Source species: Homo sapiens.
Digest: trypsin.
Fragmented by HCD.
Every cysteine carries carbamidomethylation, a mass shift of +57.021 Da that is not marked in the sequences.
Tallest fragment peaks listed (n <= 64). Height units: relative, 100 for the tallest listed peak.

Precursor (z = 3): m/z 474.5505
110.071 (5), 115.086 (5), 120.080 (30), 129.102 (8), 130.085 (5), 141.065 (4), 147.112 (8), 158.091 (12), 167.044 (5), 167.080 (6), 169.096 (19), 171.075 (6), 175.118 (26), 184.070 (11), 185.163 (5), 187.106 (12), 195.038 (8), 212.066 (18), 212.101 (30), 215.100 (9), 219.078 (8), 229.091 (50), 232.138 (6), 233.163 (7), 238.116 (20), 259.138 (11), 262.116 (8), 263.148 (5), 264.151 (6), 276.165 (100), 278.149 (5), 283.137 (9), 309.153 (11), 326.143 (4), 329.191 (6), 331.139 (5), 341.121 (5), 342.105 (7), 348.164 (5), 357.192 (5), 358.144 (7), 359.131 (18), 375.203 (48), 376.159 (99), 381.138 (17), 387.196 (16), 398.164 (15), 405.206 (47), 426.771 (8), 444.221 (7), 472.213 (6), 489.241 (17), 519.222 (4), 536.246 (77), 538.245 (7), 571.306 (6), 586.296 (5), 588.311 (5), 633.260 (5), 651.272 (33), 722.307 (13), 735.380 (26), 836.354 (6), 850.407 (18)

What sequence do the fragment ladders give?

Precursor m/z 474.5505, charge 3+, neutral mass 1420.630 Da.

Take water plus a proton (19.018) as the start and read the y series from the C-terminus:
y1 175.118: +156.100 = R
y2 276.165: +101.047 = T
y3 405.206: +129.041 = E
y4 536.246: +131.040 = M
y5 651.272: +115.026 = D
y6 722.307: +71.035 = A
y7 836.354: +114.047 = N
Gap from the last y ion to MH+: 585.28 = a gap (residues unknown)

b series, reading in from the N-terminus, initial value a proton (1.007):
b2 229.091: +228.084 = a gap, perhaps M + P, or N + N
b3 376.159: +147.068 = F
b4 489.241: +113.082 = L/I
b5 586.296: +97.055 = P

Combined: (228.084 Da)FLPNADMETR. These steps give only the mass of each gap. Read L as L or I.

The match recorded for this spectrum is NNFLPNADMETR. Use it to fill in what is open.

228.084 Da is NN, whose residues add up to 228.086.
The whole peptide comes to 1420.641 Da, against 1420.630 measured.

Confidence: 99%
Peak annotations:
120.08 → immonium F
158.09 → y1-NH3
175.12 → y1
212.07 → b2-NH3
212.10 → internal-PN
229.09 → b2
259.14 → y2-NH3
262.12 → internal-NF
276.17 → y2
283.14 → internal-PNA
326.14 → y5 2+
348.16 → a3
358.14 → b3-H2O
359.13 → b3-NH3
375.20 → internal-NFL
376.16 → b3
387.20 → y3-H2O
398.16 → internal-PNAD
405.21 → y3
472.21 → b4-NH3
489.24 → b4
519.22 → y4-NH3
536.25 → y4
586.30 → b5
633.26 → y5-H2O
651.27 → y5
722.31 → y6
836.35 → y7